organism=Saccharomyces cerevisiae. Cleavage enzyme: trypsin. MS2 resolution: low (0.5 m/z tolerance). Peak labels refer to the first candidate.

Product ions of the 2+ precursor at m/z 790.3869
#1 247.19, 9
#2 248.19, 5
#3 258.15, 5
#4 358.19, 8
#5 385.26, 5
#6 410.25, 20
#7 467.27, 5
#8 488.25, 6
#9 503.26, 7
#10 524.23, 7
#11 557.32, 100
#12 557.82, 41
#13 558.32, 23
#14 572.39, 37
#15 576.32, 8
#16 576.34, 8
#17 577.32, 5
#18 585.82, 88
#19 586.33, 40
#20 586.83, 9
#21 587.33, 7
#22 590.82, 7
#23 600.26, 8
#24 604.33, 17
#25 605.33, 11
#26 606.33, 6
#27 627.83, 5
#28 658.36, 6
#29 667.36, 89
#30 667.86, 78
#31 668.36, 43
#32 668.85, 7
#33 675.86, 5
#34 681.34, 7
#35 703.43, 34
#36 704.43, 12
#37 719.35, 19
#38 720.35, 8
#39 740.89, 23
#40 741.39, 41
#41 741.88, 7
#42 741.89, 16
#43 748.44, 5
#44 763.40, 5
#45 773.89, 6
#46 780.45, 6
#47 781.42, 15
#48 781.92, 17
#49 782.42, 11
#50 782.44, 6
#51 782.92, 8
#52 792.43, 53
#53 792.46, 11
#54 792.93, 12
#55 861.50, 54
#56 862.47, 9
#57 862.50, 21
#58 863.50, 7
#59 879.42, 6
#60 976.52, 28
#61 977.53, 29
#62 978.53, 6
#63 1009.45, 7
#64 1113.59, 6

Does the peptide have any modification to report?
No, nothing to report.

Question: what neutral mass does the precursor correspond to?
Mass (neutral) 1578.759 Da, computed as (m/z − 1.00728) × 2.

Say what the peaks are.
{"572.39": "y5", "703.43": "y6 +M", "861.50": "y8 +AS", "976.52": "y9 +D", "1113.59": "y10 +H", "557.32": "y10 2+", "585.82": "y11 2+ +G", "667.36": "y12 2+ +Y", "740.89": "y13 2+ +F", "247.19": "b2 +VF", "410.25": "b3 +Y", "467.27": "b4 +G", "604.33": "b5 +H", "719.35": "b6 +D", "385.26": "y3-NH3", "576.34": "a5", "781.42": "precursor-H2O 2+", "704.43": "y6 isotope", "720.35": "b6 isotope", "862.47": "y8 isotope"}

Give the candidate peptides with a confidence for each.
VFYGHDASMGLNLR
Certainty: 0.99

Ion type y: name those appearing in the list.
y5, y6, y8, y9, y10, y11, y12 and y13.